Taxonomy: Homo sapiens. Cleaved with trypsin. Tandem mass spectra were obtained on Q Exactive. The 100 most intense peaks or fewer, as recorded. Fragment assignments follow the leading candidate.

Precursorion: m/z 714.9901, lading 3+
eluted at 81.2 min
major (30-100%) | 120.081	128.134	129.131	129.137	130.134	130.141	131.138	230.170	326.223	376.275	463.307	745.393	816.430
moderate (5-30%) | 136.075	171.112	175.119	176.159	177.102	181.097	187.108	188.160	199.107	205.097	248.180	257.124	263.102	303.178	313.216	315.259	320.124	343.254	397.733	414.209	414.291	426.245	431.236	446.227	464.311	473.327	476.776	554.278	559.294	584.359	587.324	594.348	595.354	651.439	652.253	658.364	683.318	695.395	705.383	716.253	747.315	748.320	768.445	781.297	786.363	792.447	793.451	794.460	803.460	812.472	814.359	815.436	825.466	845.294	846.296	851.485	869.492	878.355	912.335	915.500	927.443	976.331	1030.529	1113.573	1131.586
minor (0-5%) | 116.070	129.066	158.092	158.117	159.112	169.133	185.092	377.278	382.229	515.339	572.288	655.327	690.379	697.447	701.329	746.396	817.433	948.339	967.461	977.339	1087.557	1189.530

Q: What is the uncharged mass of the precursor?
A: 2141.948 Da, the result of (m/z minus 1.00728) times 3.

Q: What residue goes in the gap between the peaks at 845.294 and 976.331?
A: The gap is 131.037, which matches methionine (M), residue mass 131.040.

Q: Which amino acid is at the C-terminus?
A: K = lysine.

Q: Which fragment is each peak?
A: 120.081 (immonium F); 128.134 (reporter); 129.131 (reporter); 129.137 (reporter); 130.134 (reporter); 130.141 (reporter); 131.138 (reporter); 230.170 (whole tag); 376.275 (y1+); 377.278 (y1+ iso1); 446.227 (b2-H3PO4+); 463.307 (y2+); 464.311 (y2+ iso1); 594.348 (y3+); 595.354 (y3+ iso1); 652.253 (b4-CH4SO+); 695.395 (y4+); 747.315 (b5-H3PO4+); 748.320 (b5-H3PO4+ iso1); 781.297 (b5-CH4SO+); 792.447 (y5+); 793.451 (y5+ iso1); 794.460 (y5+ iso2); 845.294 (b5+); 846.296 (b5+ iso1); 878.355 (b6-H3PO4+); 912.335 (b6-CH4SO+); 948.339 (a6+); 976.331 (b6+); 977.339 (b6+ iso1)

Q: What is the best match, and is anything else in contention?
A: [+229.1629]-M[+15.9949]S[+79.9663]GDEMIFDPTMSK[+229.1629] (very strong)

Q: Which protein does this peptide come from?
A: Eukaryotic translation initiation factor 2 subunit 2 (EIF2S2, P20042), residues 1 to 14.

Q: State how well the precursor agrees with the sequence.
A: Referenced to the computed m/z of 714.9903, the error is -0.3 ppm.

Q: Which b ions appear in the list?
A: b5 and b6.

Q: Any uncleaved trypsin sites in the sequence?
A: No missed cleavages.